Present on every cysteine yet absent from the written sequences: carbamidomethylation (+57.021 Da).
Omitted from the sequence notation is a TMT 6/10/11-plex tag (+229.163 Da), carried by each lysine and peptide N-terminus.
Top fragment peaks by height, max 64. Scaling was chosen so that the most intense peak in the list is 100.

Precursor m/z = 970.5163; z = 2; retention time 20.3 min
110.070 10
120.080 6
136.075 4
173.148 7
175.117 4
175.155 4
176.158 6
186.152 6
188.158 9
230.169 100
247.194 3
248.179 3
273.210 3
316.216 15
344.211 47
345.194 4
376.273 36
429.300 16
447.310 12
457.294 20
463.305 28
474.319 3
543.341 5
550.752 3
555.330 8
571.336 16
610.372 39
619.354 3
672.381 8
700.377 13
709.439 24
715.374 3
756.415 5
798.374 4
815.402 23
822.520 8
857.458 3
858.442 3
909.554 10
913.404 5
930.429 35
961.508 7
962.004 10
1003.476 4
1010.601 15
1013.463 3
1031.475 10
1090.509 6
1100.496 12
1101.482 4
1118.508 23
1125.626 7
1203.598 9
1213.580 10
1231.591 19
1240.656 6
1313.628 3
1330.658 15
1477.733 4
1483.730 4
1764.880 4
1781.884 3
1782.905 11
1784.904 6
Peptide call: NLNEDDTSLVFSK
Assignment confidence: 99%
Modified residues: only the fixed ones; Molecular formula: C79[13C]8H140N18[15N]2O29; Calculated monoisotopic mass: 1939.0304 Da; Share of listed intensity explained: 83%; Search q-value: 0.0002; Measured neutral mass: 1939.018 Da; Residues whose order the peaks leave open: none
Ion assignments:
110.070 10 n/a
120.080 6 immonium F
136.075 4 n/a
173.148 7 n/a
175.117 4 n/a
175.155 4 n/a
176.158 6 n/a
186.152 6 n/a
188.158 9 n/a
230.169 100 cleaved tag
247.194 3 n/a
248.179 3 n/a
273.210 3 n/a
316.216 15 a1
344.211 47 b1
345.194 4 n/a
376.273 36 y1
429.300 16 a2
447.310 12 n/a
457.294 20 b2
463.305 28 y2
474.319 3 n/a
543.341 5 a3
550.752 3 n/a
555.330 8 n/a
571.336 16 b3
610.372 39 y3
619.354 3 n/a
672.381 8 a4
700.377 13 b4
709.439 24 y4
715.374 3 n/a
756.415 5 n/a
798.374 4 b5-NH3
815.402 23 b5
822.520 8 y5
857.458 3 n/a
858.442 3 n/a
909.554 10 y6
913.404 5 b6-NH3
930.429 35 b6
961.508 7 prec-H2O^2
962.004 10 prec-NH3^2
1003.476 4 a7
1010.601 15 y7
1013.463 3 b7-H2O
1031.475 10 b7
1090.509 6 a8
1100.496 12 b8-H2O
1101.482 4 b8-NH3
1118.508 23 b8
1125.626 7 y8
1203.598 9 a9
1213.580 10 b9-H2O
1231.591 19 b9
1240.656 6 y9
1313.628 3 b10-NH3
1330.658 15 b10
1477.733 4 b11
1483.730 4 y11
1764.880 4 n/a
1781.884 3 n/a
1782.905 11 n/a
1784.904 6 n/a

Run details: Digestion protease: trypsin. The method of fragmentation was HCD.